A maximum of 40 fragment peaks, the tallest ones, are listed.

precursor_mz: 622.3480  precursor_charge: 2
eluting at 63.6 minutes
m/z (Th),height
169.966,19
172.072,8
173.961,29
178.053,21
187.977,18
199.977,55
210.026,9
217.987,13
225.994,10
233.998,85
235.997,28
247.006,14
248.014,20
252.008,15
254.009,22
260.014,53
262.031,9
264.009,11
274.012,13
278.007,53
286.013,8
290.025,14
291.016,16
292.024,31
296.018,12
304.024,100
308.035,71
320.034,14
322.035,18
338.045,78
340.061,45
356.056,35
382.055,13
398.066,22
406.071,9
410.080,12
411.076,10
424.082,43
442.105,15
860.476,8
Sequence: GNLVSVTVTEPK
Reliability: weak
Also possible: QRRIDISAER (very weak)
More than one sequence is compatible with the scan.
Explained peaks for the leading candidate: 172.072 [b2+], 860.476 [y8+]

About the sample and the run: Sample source (organism): Temnothorax nylanderi. The proteins were cleaved with trypsin. The mass spectrometer used was Q Exactive HF, with HCD as the fragmentation method.